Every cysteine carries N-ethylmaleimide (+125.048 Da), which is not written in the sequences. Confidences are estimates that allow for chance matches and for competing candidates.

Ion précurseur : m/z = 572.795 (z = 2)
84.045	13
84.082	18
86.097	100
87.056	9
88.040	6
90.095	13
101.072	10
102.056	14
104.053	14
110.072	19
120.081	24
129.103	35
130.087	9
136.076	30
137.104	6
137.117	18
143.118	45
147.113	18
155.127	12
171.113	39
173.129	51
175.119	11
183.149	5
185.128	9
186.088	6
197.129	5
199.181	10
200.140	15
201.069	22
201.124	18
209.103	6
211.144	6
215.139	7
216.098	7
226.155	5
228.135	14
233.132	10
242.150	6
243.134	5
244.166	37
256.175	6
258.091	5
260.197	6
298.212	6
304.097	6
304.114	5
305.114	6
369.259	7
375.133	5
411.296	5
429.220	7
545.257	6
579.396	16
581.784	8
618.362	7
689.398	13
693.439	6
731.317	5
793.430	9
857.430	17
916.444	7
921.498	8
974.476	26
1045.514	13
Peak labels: 147.11 = y1, 244.17 = y2, 618.36 = y6, 689.40 = y7, 974.48 = y9, 1045.51 = y10, 171.11 = b2, 228.14 = b3, 731.32 = b7, 129.10 = y1-18, 130.09 = y1-17, 226.16 = y2-18, 143.12 = a2, 200.14 = a3, 84.08 = imm(K-17), 120.08 = imm(F)
Proposed peptides:
1) VAGCAGFAVPK - 99%
Formula: C52H81N13O14S
Theoretical neutral mass: 1143.5747 Da
Explained intensity: 35%
Bonds covered: 8 of 10
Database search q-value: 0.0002

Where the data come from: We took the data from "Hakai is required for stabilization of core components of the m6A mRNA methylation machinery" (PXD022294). The material is from Drosophila melanogaster. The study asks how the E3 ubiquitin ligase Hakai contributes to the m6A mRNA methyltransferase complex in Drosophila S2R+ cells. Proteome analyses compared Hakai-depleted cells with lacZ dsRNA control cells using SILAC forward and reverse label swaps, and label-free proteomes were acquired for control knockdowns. The sample: strain: S2R+; material: cells; silac mix: Hakai knockdown (heavy) vs lacZ control knockdown (light), forward. For digestion, trypsin was used. Instrument = Q Exactive Plus; fragmentation = HCD.